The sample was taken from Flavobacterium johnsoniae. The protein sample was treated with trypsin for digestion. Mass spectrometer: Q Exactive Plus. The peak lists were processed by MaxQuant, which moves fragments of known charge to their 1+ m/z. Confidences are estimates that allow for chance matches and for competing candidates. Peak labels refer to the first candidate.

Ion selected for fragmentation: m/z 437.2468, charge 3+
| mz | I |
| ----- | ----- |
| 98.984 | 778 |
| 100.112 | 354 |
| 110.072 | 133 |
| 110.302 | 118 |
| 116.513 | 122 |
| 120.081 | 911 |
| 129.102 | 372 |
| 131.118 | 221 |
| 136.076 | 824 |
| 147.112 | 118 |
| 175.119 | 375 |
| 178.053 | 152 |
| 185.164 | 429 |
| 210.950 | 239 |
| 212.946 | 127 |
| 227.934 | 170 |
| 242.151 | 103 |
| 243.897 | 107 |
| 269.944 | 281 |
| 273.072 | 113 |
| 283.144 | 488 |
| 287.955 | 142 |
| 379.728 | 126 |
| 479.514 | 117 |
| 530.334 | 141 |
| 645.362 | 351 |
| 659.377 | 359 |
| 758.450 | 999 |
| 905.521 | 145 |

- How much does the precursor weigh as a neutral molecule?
  1308.719 Da [(m/z − 1.00728) × 3].

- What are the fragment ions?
  imm. F (120.08), imm. Y (136.08), y(1) (175.12), b(2) (242.15), y(6)(2+) (379.73), y(4) (530.33), y(5) (645.36), y(6) (758.45), y(7) (905.52)

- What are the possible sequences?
  IQYFLDNLKR
How sure: very high

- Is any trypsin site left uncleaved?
  1, located after K9.